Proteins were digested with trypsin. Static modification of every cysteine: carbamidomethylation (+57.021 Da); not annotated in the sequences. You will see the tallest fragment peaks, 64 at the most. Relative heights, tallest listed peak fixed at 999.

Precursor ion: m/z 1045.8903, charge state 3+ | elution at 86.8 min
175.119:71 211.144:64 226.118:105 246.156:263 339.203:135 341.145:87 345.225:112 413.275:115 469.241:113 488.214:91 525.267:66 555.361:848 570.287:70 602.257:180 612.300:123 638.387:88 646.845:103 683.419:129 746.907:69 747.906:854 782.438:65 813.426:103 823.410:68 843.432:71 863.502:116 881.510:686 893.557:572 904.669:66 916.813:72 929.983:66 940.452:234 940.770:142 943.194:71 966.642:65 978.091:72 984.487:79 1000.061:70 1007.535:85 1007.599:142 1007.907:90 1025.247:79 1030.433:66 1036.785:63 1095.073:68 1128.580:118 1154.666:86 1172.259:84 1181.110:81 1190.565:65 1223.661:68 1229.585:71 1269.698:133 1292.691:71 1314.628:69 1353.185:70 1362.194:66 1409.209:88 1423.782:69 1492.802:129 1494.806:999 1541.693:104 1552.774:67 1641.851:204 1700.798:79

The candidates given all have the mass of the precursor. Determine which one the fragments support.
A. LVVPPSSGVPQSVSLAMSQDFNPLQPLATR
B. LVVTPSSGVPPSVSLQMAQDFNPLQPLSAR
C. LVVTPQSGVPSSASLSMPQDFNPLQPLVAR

C, sequence LVVTPQSGVPSSASLSMPQDFNPLQPLVAR.

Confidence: 0.99
Fragment assignments: y(13)+ at 1494.806 | y(13)++ at 747.906 | y(5)+ at 555.361 | b(9)+ at 881.510 | y(8)+ at 893.557 | y(2)+ at 246.156 | b(17)+ at 1641.851 | internal PQDFN at 602.257 | y(9)+ at 1007.599 | internal PLQ at 339.203 | y(11)+ at 1269.698 | y(6)+ at 683.419 | b(16)-H2O+ at 1492.802 | b(9)-H2O+ at 863.502 | b(4)+ at 413.275 | internal PQSGV at 469.241 | y(3)+ at 345.225 | internal PQ at 226.118 | y(14)++ at 813.426 | internal PQDF at 488.214 | b(6)+ at 638.387 | internal PQD at 341.145 | y(10)+ at 1154.666 | b(14)-H2O+ at 1292.691 | y(1)+ at 175.119 | y(26)-H2O++ at 1353.185 | b(15)+ at 1423.782 | b(13)+ at 1223.661 | y(26)++ at 1362.194 | b(8)+ at 782.438 | internal PL at 211.144